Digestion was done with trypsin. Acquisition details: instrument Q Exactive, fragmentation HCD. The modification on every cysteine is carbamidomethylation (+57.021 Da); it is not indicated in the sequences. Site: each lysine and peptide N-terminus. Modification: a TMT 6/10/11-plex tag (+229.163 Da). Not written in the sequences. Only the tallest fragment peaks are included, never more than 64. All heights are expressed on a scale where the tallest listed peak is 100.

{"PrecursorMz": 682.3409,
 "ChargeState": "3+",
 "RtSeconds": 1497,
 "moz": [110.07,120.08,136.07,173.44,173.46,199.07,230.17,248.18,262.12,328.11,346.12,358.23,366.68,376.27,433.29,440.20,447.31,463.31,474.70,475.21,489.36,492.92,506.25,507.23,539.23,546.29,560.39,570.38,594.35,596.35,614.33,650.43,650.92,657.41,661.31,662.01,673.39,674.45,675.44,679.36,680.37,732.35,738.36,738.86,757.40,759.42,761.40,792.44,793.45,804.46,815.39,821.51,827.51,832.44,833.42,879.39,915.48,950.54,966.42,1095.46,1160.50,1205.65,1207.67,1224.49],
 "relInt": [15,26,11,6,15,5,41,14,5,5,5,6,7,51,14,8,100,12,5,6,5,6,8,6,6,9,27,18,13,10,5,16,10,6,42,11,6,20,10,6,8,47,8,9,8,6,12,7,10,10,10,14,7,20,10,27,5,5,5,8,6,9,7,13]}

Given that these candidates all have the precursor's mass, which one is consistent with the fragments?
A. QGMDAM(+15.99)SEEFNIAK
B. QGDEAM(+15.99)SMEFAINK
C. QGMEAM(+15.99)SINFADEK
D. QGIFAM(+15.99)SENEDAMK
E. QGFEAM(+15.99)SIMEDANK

It's A: QGMDAM(+15.99)SEEFNIAK. b and y ions matched: 14 for A, 7 for B, 3 for C, 2 for D and 2 for E.

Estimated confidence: 99%
Ion assignments:
immonium F 120.08
whole tag 230.17
internal FN 262.12
internal SEE-H2O 328.11
internal SEE 346.12
b1 358.23
y1 376.27
y2 447.31
b3 546.29
y3 560.39
y4-NH3 657.41
b4 661.31
y4 674.45
b5 732.35
b6-CH4SO 815.39
y5 821.51
b6 879.39
y6 950.54
b7 966.42
b8 1095.46
b9-CH4SO 1160.50
b9 1224.49